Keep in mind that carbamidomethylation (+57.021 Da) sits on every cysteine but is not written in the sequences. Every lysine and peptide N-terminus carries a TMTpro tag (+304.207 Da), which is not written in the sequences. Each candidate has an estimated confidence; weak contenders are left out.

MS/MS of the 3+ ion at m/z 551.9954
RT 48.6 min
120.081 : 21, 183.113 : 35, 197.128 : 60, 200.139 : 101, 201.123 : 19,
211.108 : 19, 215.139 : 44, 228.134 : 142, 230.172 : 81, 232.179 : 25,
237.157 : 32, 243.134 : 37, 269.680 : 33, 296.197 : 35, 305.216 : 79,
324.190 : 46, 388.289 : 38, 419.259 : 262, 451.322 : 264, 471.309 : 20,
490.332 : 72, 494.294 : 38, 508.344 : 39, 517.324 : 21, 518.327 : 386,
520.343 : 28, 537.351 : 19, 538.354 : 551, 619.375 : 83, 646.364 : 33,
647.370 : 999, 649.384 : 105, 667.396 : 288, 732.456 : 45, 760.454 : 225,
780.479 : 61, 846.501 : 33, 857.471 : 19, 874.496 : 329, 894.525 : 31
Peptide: NVEINLESK
Probability correct: 99%
Modifications: only the fixed ones | Monoisotopic mass: 1652.9594 Da | Precursor error: +3.0 ppm | Intensity explained: 88% | Bond coverage: 8 of 8
Ion assignments: y1 = 451.322, y2 = 538.354, y2²⁺ = 269.680, y3 = 667.396, y4 = 780.479, y5 = 894.525, b1 = 419.259, b2 = 518.327, b3 = 647.370, b4 = 760.454, b5 = 874.496, y2-H2O = 520.343, y3-H2O = 649.384, b5-NH3 = 857.471, a2 = 490.332, a3 = 619.375, a4 = 732.456, a5 = 846.501, IN-CO internal = 200.139, EI-CO internal = 215.139, IN internal = 228.134, EI internal = 243.134, cleaved tag = 305.216

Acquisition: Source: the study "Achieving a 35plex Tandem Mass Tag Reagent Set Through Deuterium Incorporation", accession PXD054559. The sample comes from Homo sapiens. The sample: material: cells. Enzymatic digestion was performed using trypsin. Fragmentation: HCD.